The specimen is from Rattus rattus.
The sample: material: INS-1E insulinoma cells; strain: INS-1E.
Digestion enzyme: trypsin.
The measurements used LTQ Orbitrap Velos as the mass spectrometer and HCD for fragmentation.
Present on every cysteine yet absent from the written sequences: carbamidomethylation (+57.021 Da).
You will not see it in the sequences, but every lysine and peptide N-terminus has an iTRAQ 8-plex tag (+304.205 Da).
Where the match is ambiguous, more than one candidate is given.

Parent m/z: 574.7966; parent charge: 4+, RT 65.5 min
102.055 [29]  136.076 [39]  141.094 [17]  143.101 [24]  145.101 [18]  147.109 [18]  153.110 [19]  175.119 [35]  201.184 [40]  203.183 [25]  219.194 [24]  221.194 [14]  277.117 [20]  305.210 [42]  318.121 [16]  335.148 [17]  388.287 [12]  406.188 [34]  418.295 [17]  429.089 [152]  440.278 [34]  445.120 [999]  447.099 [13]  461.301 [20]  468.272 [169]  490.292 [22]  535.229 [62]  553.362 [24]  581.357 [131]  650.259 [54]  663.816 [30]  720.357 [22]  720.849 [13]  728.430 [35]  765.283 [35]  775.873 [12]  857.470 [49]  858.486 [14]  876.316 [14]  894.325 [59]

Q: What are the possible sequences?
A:
* YLFELKEDDEACR (99%)

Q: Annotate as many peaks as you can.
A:
ion	m/z
b1	468.272
b2	581.357
y4	535.229
y7	894.325
y5	650.259
b4	857.470
whole tag	305.210
Y immonium	136.076
b3	728.430
y6	765.283
y1	175.119
y3	406.188
a1	440.278
y8^2	663.816
E immonium	102.055
a2	553.362
y9^2	720.357
y2	335.148
y2-17	318.121
b4 iso1	858.486
y7-18	876.316
y9^2 iso1	720.849
y10-18^2	775.873